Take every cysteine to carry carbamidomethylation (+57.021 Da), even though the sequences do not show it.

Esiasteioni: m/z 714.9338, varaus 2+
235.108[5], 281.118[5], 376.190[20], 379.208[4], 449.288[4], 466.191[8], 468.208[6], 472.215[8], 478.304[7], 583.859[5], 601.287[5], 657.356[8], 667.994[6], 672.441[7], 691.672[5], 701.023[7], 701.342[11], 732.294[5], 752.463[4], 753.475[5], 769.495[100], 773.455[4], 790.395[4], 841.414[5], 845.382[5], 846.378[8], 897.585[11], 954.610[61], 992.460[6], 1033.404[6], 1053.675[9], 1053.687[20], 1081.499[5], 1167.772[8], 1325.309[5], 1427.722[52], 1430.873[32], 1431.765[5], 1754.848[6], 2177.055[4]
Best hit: DFIVGKPLTILGR, probability 90%
Molecular formula: C67H113N17O17; Calculated mass: 1427.8500 Da; Precursor mass error: +2.1 ppm; Share of listed intensity explained: 45%; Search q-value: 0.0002; Observed mass: 1427.853 Da; Order taken from the database: D1-I3, L8-R13
Peaks accounted for: 672.441 y6; 769.495 y7; 897.585 y8; 954.610 y9; 1053.675 y10; 376.190 b3; 379.208 b7++; 752.463 y7-NH3; 235.108 a2

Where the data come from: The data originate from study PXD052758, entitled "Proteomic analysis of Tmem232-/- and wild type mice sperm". Source species: Mus musculus. Conditions of this sample: material: sperm from caudal epididymis; time: 8 weeks old; multiplexed genotypes: Tmem232 knockout and wild type. Enzymatic digestion was performed using trypsin. The instrument in this experiment was timsTOF Pro. Where isotope peaks gave a fragment's charge, it was converted to its singly charged m/z.